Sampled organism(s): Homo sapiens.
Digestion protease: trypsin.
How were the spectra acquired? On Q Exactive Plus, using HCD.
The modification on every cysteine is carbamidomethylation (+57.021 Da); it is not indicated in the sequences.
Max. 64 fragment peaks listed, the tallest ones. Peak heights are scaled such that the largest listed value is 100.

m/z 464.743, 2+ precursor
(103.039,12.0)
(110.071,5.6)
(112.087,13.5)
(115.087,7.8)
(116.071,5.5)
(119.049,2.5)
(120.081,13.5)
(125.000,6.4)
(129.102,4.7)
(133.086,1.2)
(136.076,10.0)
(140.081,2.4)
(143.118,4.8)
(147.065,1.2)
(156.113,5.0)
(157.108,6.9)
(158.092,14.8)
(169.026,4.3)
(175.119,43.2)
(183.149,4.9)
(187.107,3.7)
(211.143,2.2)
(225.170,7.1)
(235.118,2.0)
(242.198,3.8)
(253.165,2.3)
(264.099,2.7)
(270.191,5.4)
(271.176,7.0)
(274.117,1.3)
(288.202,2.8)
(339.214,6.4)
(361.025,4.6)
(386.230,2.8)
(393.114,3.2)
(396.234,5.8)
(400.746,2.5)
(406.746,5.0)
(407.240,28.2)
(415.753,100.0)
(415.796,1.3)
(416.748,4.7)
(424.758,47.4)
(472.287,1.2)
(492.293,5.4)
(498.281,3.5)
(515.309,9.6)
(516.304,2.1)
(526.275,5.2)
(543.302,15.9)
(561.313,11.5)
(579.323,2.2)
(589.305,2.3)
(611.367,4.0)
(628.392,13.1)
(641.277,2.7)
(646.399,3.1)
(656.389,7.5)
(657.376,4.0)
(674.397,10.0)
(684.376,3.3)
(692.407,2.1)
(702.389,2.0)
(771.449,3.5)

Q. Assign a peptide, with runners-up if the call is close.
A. RLS(ph)GFLR, 99%

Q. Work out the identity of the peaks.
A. y1 at 175.119, y2 at 288.202, y4 at 492.293, b2 at 270.191, b5 at 641.277, y1-H2O at 157.108, y1-NH3 at 158.092, y2-NH3 at 271.176, y5-H3PO4 at 561.313, y6-H3PO4 at 674.397, b2-NH3 at 253.165, b3-H3PO4 at 339.214, b4-H3PO4 at 396.234, b5-H3PO4 at 543.302, b6-H3PO4 at 656.389, a2 at 242.198, parent-H3PO4++ at 415.753, imm. R-NH3 at 112.087, imm. F at 120.081

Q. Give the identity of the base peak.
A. mz=415.753; ion=parent-H3PO4++; description=the whole peptide after loss of phosphoric acid

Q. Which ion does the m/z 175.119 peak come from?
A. m/z 175.119: y1, the last residue (R), charge 1+.

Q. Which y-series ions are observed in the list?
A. y1, y2 and y4.

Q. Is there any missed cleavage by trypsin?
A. Yes, 1; the enzyme did not cut after R1.